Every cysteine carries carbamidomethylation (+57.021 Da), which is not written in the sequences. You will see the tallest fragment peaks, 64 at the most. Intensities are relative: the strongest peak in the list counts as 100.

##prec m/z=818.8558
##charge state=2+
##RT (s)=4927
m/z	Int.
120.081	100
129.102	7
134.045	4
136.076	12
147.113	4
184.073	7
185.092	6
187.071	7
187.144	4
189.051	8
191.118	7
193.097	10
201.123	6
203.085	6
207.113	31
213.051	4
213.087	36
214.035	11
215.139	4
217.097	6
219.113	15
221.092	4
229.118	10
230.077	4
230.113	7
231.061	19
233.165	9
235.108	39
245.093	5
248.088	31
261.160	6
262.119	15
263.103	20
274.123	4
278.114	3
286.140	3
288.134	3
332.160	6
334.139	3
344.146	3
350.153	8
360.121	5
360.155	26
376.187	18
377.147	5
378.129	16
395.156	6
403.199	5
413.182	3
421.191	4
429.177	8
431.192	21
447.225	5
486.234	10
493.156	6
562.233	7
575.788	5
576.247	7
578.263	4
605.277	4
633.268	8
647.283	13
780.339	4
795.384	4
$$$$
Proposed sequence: SFPDFAMAFLDFND
Confidence in the match: favoured, 75%
Observed mass: 1635.697 Da
Fragment assignments:
m/z 120.081: imm. F
m/z 235.108: b2
m/z 213.087: internal-PD
m/z 248.088: y2
m/z 207.113: a2
m/z 360.155: internal-FPD
m/z 431.192: internal-PDFA
m/z 263.103: internal-DF
m/z 231.061: y2-NH3
m/z 376.187: internal-FLD
m/z 378.129: y3-NH3
m/z 262.119: internal-FN
m/z 219.113: internal-FA
m/z 647.283: b6-H2O
m/z 229.118: internal-LD
m/z 233.165: internal-FL-CO
m/z 633.268: internal-PDFAMA
m/z 429.177: b4-H2O
m/z 350.153: internal-FAM
m/z 562.233: internal-PDFAM
m/z 191.118: internal-FA-CO
m/z 576.247: b5-H2O
m/z 261.160: internal-FL
m/z 217.097: b2-H2O
m/z 395.156: y3
m/z 203.085: internal-AM
m/z 332.160: b3
m/z 493.156: y4-NH3
m/z 201.123: internal-LD-CO
m/z 185.092: internal-PD-CO
m/z 447.225: internal-AFLD
m/z 377.147: y3-H2O
m/z 274.123: internal-AMA
m/z 134.045: y1
m/z 421.191: internal-FAMA
m/z 230.077: y2-H2O
m/z 334.139: internal-DFA

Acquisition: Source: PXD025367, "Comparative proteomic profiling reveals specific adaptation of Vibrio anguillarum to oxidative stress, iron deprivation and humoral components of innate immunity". For digestion, trypsin was used. Instrument: Q Exactive; fragmentation: HCD.